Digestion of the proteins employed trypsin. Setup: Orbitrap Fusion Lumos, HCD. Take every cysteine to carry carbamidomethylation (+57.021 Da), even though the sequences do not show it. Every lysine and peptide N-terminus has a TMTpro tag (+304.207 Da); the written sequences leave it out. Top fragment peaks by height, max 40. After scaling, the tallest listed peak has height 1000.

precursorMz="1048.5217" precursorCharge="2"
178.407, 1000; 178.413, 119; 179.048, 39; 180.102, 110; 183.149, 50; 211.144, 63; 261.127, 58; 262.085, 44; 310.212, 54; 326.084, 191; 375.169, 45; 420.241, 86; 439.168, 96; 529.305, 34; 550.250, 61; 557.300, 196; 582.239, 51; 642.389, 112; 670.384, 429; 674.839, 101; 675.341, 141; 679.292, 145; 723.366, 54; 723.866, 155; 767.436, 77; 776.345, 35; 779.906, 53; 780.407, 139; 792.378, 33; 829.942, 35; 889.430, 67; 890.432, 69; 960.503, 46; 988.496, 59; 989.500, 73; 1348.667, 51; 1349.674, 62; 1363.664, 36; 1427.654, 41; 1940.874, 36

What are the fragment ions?
179.048  y1 +C
326.084  y2 +M[Oxidation]
439.168  y3 +L
420.241  b1 +D
557.300  b2 +H
670.384  b3 +L
767.436  b4 +P
1348.667  b9
674.839  b9^2+
723.366  b10^2+ +P
779.906  b11^2+ +L
262.085  y2-CH4SO
375.169  y3-CH4SO
529.305  a2
642.389  a3
310.212  internal PLV
550.250  internal PPPEE
582.239  internal PPEEE
679.292  internal PPPEEE
675.341  b9^2+ iso1
1349.674  b9 iso1

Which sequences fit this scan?
- DHLPPPEEEPLVLM[Oxidation]C: 0.99